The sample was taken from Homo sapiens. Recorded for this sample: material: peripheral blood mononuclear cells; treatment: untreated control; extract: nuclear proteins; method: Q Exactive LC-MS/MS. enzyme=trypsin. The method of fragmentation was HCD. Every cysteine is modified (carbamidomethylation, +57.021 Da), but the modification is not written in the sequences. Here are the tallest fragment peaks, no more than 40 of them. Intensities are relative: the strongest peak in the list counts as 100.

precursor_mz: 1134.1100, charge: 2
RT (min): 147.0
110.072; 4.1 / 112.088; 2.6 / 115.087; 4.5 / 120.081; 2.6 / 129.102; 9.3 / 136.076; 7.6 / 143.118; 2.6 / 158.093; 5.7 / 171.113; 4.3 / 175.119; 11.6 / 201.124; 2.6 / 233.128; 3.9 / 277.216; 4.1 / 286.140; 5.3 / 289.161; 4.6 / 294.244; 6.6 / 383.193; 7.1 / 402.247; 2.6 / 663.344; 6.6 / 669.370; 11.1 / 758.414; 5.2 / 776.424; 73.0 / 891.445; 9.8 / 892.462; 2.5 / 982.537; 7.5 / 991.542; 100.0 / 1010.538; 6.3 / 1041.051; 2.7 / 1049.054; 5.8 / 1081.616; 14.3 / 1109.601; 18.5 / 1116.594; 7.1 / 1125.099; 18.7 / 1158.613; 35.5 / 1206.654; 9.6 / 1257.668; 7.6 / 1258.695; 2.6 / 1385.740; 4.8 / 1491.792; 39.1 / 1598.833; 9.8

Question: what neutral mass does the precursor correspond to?
In daltons, 2266.205, from (m/z − 1.00728) × 2.

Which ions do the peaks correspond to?
175.119 y(1) +R, 289.161 y(3) +GG, 402.247 y(4) +L, 663.344 y(7) +SSS, 776.424 y(8) +I, 891.445 y(9) +D, 1158.613 y(12) +PAV, 1257.668 y(13) +V, 1385.740 y(14) +Q, 1598.833 y(17) +GGV, 991.542 y(21)++, 1049.054 y(22)++ +D, 171.113 b(2) +GL, 286.140 b(3) +D, 669.370 b(7), 1010.538 b(11), 1109.601 b(12) +V, 1206.654 b(13) +P, 1491.792 b(16) +AVD, 158.093 y(1)-NH3, 758.414 y(8)-H2O, 982.537 y(21)-H2O++, 143.118 a(2), 1081.616 a(12), 1125.099 p-H2O++, 201.124 internal-IS, 383.193 internal-PAVD, 112.088 immonium R-NH3

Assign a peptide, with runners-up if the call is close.
1. GLDLGGRGGVQVPAVDISSSLGGR	high

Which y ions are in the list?
y1, y3, y4, y7, y8, y9, y12, y13, y14, y17, y21 and y22.

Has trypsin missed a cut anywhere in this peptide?
Count: 1. Location: after R7.